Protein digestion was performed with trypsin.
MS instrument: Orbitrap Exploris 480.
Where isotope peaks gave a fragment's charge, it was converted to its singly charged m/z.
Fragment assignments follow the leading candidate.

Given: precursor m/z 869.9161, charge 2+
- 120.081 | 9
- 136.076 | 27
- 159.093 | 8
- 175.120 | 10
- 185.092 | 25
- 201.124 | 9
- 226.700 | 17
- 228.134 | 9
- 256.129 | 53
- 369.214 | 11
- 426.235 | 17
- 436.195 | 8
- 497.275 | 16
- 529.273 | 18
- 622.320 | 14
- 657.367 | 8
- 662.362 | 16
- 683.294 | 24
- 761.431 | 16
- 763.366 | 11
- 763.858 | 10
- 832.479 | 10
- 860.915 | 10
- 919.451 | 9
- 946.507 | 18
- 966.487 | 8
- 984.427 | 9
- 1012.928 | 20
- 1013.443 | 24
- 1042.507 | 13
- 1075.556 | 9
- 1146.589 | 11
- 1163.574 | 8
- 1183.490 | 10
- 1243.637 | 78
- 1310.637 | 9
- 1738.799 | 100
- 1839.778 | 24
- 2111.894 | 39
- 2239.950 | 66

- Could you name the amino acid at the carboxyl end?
  R (arginine).

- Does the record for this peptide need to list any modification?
  Yes. The peptide carries the following: carbamidomethylation on C13.

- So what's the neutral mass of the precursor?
  1737.818 Da, obtained as 2 × (m/z − 1.00728).

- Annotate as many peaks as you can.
  - 175.120: y1
- 436.195: y3
- 662.362: y5
- 761.431: y6
- 832.479: y7
- 946.507: y8
- 1075.556: y9
- 1146.589: y10
- 1243.637: y11
- 622.320: y11++
- 529.273: y9-H2O++
- 860.915: precursor-H2O++
- 136.076: immonium Y

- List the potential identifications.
  MSYNPAENAVLLC(cam)TR [99%]

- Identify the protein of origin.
  Coatomer subunit alpha (COPA, P53621), residues 368 to 382.

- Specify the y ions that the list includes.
  y1, y3, y5, y6, y7, y8, y9, y10 and y11.

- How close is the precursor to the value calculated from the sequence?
  The theoretical value, m/z 869.9162, yields a relative error of -0.1 ppm.